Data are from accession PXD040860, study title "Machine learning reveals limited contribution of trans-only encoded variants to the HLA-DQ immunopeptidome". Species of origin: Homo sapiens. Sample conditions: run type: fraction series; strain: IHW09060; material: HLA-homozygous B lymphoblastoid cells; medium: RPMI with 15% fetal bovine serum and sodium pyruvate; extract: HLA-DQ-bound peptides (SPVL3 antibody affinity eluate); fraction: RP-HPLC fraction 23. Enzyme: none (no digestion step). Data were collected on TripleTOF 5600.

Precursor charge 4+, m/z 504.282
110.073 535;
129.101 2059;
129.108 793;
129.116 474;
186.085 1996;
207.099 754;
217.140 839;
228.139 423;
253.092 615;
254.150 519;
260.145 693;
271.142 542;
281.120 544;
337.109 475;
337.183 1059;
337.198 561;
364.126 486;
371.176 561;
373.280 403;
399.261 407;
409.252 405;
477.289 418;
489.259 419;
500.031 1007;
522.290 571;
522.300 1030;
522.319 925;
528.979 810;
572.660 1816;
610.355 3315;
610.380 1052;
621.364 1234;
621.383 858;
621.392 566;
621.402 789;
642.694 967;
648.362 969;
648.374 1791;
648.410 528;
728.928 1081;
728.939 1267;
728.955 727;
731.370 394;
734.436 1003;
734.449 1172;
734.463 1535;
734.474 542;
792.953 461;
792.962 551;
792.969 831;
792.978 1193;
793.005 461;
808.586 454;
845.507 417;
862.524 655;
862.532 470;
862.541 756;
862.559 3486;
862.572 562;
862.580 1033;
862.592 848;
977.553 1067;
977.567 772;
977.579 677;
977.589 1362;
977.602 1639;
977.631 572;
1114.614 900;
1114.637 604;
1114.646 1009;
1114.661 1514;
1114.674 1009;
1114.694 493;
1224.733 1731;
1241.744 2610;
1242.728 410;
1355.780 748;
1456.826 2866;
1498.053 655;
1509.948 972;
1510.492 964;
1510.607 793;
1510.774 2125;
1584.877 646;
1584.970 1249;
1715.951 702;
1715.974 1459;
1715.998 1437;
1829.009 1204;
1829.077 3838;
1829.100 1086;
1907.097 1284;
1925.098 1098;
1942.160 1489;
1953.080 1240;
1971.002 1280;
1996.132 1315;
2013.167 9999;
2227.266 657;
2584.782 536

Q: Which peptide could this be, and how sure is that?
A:
1. ANLMKTLQHDKLVRLYA	fairly high

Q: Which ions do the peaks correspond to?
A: 522.300 y4+; 621.364 y5+; 734.449 y6+; 862.559 y7+; 977.579 y8+; 1114.637 y9+; 1242.728 y10+; 1355.780 y11+; 1456.826 y12+; 728.928 y12++; 1584.877 y13+; 792.962 y13++; 528.979 y13+++; 1715.951 y14+; 572.660 y14+++; 1829.077 y15+; 610.355 y15+++; 648.374 y16+++; 186.085 b2+; 1925.098 b16+; 845.507 y7-NH3+; 1224.733 y10-H2O+; 271.142 b5-NH3++; 1907.097 b16-H2O+; 500.031 precursor-NH3++++; 110.073 imm H; 129.116 imm R

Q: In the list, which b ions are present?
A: b2 and b16.

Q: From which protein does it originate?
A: Tyrosine-protein kinase Lyn (LYN, P07948), residues 291 to 307.

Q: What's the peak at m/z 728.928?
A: mz=728.928; ion=y12++; description=the last 12 residues (TLQHDKLVRLYA), charge 2+